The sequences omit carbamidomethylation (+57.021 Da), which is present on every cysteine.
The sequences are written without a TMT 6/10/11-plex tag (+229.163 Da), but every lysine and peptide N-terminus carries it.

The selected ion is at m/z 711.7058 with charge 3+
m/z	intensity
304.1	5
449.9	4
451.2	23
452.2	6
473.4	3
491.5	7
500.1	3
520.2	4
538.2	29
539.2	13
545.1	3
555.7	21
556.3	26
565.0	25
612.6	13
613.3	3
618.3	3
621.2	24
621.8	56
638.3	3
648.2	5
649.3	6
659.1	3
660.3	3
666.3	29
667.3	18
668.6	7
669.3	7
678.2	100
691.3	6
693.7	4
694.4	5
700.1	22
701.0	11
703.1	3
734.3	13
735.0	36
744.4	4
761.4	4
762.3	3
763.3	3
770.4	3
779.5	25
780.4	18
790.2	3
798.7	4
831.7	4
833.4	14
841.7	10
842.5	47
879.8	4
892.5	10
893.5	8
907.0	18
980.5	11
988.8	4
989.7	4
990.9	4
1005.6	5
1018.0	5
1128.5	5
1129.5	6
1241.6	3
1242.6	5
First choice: APEENAGTELLLQSFER
Match probability: 99%
Mods: only the fixed ones
Calculated monoisotopic mass: 2132.0953 Da
Intensity explained: 52%
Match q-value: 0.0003
Protein's organism: Homo sapiens
Residues whose order the peaks leave open: A1-N5, A6-G7, T8-E9, E16-R17
Ions assigned: 678.2 b11++, 666.3 y5, 538.2 y4, 779.5 y6, 565.0 b9++, 621.2 b10++, 451.2 y3, 555.7 b9-H2O++, 907.0 b15-H2O++ or b15-NH3++, 833.4 b14-H2O++ or b14-NH3++, 612.6 b10-H2O++, 734.3 b12++, 539.2 y4 13C, 892.5 y7, 452.2 y3 13C, 649.3 y5-NH3, 1128.5 b9, 304.1 y2, 1005.6 y8, 648.2 y5-H2O, 761.4 y6-H2O, 520.2 y4-H2O, 1241.6 b10, 770.4 b5, 618.3 y10++

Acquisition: The material is from Homo sapiens. The peptides come from proteins digested with trypsin. Mass spectrometer: Orbitrap Fusion Lumos. Fragmentation method: CID. Low-resolution MS/MS; allow 0.5 m/z on fragment masses.